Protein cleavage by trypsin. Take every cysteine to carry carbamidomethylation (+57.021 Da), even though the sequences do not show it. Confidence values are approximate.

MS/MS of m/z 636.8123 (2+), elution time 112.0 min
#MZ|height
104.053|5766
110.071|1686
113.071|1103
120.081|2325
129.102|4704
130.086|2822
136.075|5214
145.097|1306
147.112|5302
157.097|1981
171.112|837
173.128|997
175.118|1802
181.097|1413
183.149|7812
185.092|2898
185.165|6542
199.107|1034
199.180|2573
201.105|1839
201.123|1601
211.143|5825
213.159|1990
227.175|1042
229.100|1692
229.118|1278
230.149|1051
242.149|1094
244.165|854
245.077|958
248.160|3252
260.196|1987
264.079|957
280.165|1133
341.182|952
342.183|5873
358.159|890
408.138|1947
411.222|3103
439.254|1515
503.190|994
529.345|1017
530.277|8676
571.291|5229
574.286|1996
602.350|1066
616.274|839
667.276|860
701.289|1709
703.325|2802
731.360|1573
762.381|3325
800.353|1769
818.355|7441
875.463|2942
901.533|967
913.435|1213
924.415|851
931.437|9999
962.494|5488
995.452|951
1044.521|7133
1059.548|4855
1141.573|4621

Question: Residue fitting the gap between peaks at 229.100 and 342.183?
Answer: The step is 113.083; leucine or isoleucine (L/I) has residue mass 113.084 and matches it.

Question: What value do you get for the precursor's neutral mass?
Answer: Applying (m/z − 1.00728) × 2 yields 1271.610 Da.

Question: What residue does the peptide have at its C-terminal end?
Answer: Residue: lysine (K).

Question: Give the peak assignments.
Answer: 147.112: y1, 248.160: y2, 411.222: y3, 574.286: y4, 703.325: y5, 818.355: y6, 931.437: y7, 1044.521: y8, 1141.573: y9, 571.291: y9²⁺, 229.100: b2, 342.183: b3, 129.102: y1-H2O, 130.086: y1-NH3, 230.149: y2-H2O, 913.435: y7-H2O, 201.105: a2, 183.149: int. PL-CO, 199.180: int. LI-CO, 201.123: int. ID-CO, 211.143: int. PL, 227.175: int. LI, 229.118: int. ID, 245.077: int. DE, 358.159: int. IDE, 408.138: int. DEY, 439.254: int. PLID, 731.360: int. PLIDEY, 104.053: immonium M, 136.075: immonium Y

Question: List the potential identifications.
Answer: {"MPLIDEYYTK": "99%"}